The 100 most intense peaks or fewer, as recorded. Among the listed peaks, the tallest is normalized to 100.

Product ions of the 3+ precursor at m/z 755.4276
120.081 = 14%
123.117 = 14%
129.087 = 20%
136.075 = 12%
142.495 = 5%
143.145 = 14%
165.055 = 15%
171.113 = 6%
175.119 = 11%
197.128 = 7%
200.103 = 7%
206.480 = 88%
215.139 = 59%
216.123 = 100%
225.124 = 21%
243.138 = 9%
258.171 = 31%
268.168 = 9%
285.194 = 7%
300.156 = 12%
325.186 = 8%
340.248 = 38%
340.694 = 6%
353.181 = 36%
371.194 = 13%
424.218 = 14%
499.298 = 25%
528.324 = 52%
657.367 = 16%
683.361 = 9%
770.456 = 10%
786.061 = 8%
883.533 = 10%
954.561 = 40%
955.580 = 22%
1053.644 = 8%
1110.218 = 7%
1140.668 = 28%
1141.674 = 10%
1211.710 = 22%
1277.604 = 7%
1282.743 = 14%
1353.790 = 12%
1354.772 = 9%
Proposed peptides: {"ELGAAAGIEVAAASVAIIEPGKAR": 0.99}
PTMs: none
Elemental formula: C99H170N28O32
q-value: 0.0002
From protein: Large ribosomal subunit protein eL8 (rpl7ae, Q8U160)
Residues: 85-108
Protein's organism: Pyrococcus furiosus
Measured neutral mass: 2263.261 Da
Ions assigned: 175.119 [y(1)], 528.324 [y(5)], 657.367 [y(6)], 770.456 [y(7)], 883.533 [y(8)], 954.561 [y(9)], 1053.644 [y(10)], 1140.668 [y(11)], 1211.710 [y(12)], 1282.743 [y(13)], 1353.790 [y(14)], 243.138 [b(2)], 300.156 [b(3)], 371.194 [b(4)], 683.361 [b(8)], 225.124 [b(2)-18], 353.181 [b(4)-18], 424.218 [b(5)-18], 215.139 [a(2)], 171.113 [int(LG)], 200.103 [int(GAA)], 1141.674 [y(11) isotope]

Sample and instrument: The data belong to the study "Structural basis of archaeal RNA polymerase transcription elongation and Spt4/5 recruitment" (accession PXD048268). The material is from Pyrococcus furiosus. The enzyme used for digestion was trypsin. Measurements were performed with Q Exactive HF as the instrument.